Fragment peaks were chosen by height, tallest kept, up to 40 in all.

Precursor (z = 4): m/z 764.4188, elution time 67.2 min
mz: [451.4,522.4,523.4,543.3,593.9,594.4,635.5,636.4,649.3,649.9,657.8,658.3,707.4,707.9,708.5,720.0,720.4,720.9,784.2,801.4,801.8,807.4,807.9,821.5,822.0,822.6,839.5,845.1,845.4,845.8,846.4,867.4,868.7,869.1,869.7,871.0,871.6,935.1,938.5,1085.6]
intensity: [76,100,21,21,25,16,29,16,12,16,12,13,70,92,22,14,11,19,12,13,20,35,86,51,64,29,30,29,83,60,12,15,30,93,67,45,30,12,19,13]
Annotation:
451.4 y1
522.4 y2
635.5 y3
720.4 y8 2+
821.5 y10 2+
871.0 y11 2+
935.1 y12 2+
867.4 b5
938.5 b6
1085.6 b7
707.4 b10 2+
649.3 b3-H2O
839.5 a5
523.4 y2 iso1
636.4 y3 iso1
Proposed peptides:
1. [TMTpro]-TC[Carbamidomethyl]TTVAFTQVN[Deamidated]SEDK[TMTpro]GALAK[TMTpro] (prob. 0.95)
PTMs: a TMTpro tag on the N-terminus, carbamidomethylation on C2, deamidation on N11, a TMTpro tag on K15 and a TMTpro tag on K20 | Elemental formula: C114[13C]21H223N27[15N]6O43S | Calculated mass: 3053.6525 Da | Precursor mass error: -2.1 ppm | Backbone bonds with an ion: 10 of 19 | Organism: Homo sapiens | Neutral mass: 3053.646 Da | Order not shown by the fragments: T1-V5, N11-S12, E13-A17

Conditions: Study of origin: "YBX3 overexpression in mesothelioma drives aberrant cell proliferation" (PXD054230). Organism of origin: Homo sapiens. The sample: material: cultured cells; mixed conditions: mesothelioma patient-derived cell lines 7T, 8T, 13T and healthy primary control cells. Digestion: trypsin. Instrument: Orbitrap Fusion Lumos, CID. Expect fragment mass errors of up to 0.5 m/z.